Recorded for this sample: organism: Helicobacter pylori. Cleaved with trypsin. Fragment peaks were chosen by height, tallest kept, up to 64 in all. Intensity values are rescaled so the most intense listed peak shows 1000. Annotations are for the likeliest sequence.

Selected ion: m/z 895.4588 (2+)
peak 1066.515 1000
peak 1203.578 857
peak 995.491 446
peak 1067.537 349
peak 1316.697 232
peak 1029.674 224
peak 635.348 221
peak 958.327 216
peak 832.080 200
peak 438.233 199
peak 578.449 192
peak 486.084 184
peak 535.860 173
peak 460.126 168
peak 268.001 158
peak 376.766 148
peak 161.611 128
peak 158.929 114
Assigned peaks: y5 at 635.348; y9 at 995.491; y10 at 1066.515; y11 at 1203.578
Best candidate: GTLTTLHAGSSEEAFIR, strong, 90%
Modified residues: none
Elemental formula: C77H124N22O27
Monoisotopic mass: 1788.9006 Da
Mass error: +1.4 ppm
Neutral mass: 1788.903 Da
Order not shown by the fragments: G1-L6, G9-E12, E13-R17